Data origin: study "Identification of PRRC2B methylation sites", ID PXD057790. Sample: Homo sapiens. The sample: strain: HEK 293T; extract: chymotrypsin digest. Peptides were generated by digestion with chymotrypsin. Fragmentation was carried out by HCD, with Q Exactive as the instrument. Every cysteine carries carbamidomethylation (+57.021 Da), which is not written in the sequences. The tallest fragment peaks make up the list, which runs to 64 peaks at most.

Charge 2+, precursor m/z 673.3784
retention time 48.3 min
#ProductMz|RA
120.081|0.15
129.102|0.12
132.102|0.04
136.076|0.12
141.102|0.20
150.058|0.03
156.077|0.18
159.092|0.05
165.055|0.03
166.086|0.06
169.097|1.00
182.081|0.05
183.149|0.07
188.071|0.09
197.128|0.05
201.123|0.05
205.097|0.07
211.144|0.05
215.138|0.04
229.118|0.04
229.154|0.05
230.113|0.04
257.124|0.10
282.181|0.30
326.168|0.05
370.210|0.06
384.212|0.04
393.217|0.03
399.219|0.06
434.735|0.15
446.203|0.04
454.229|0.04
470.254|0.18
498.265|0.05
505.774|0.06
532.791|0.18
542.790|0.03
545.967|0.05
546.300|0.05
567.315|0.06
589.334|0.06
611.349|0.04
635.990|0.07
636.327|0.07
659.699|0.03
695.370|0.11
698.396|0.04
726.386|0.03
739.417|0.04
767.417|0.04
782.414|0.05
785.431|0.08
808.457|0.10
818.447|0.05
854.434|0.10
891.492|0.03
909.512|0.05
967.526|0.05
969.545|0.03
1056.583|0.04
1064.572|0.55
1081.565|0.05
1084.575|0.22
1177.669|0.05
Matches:
- PALPLDQLQITH - 99%
Monoisotopic mass: 1344.7402 Da; Mass error: +1.6 ppm; Matched intensity: 58%; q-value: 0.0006; Protein match: Activating signal cointegrator 1 complex subunit 2 (ASCC2, Q9H1I8); Residues: 2-13; Organism: Homo sapiens; Precursor neutral mass: 1344.742 Da
Identified fragments: {"156.077": "y1", "257.124": "y2", "370.210": "y3", "498.265": "y4", "611.349": "y5", "739.417": "y6", "854.434": "y7", "967.526": "y8", "1064.572": "y9", "532.791": "y9(2+)", "1177.669": "y10", "589.334": "y10(2+)", "169.097": "b2", "282.181": "b3", "141.102": "a2", "183.149": "int LP-CO", "197.128": "int IT-H2O", "201.123": "int LD-CO", "211.144": "int LP", "215.138": "int IT", "229.118": "int LD", "326.168": "int PLD", "454.229": "int PLDQ", "567.315": "int PLDQL", "695.370": "int PLDQLQ"}